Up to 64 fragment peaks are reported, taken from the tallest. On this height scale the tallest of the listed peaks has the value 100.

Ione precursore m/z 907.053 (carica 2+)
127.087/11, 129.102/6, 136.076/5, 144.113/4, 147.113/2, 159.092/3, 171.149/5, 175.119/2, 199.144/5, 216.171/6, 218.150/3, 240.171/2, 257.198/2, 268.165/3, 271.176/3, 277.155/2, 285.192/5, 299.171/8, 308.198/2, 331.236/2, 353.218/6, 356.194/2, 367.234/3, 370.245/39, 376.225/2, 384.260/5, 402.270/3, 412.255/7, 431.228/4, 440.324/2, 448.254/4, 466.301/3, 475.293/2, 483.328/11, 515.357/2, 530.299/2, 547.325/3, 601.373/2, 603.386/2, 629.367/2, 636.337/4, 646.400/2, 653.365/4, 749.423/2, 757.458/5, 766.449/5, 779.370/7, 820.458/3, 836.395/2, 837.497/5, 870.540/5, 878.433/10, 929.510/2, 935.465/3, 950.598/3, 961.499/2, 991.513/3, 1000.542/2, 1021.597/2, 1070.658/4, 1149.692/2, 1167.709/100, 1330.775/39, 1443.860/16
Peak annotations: 147.113 y1, 218.150 y2, 331.236 y3, 402.270 y4, 515.357 y5, 757.458 y7, 870.540 y8, 1070.658 y10, 1167.709 y11, 1330.775 y12, 1443.860 y13, 199.144 b2, 370.245 b3, 483.328 b4, 129.102 y1-H2O, 384.260 y4-H2O, 1149.692 y11-H2O, 353.218 b3-NH3, 466.301 b4-NH3, 629.367 b5-NH3, 171.149 a2, 257.198 K[Carbamyl]L-CO internal, 271.176 VK[Carbamyl] internal, 277.155 LY internal, 285.192 K[Carbamyl]L internal, 356.194 LNQ internal, 448.254 K[Carbamyl]LY internal, 547.325 VK[Carbamyl]LY internal, 653.365 PSILNQ internal, 136.076 immonium Y
Ranking:
  VVK[Carbamyl]LYPSILNQIAIAK (highly likely, 90%)
Mods: carbamylation on K3
Theoretical neutral mass: 1812.0873 Da
Explained intensity: 71%
Backbone bonds with an ion: 12 of 15
Measured neutral mass: 1812.091 Da
Order not fixed by the main ion series: S7-I8, N10-Q11

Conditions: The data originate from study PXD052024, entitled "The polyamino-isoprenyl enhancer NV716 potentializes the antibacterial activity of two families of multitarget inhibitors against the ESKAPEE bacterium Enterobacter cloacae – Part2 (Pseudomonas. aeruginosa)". Organism(s): Pseudomonas aeruginosa BWHPSA046. The sample: strain: PAO1; material: total cell lysate; extract: streptavidin enrichment of desthiobiotin-clicked proteins. The proteins underwent trypsin digestion. Spectra from Q Exactive Plus. These are deconvoluted peaks, so an ion of higher charge, the precursor included, can appear at its 1+ m/z.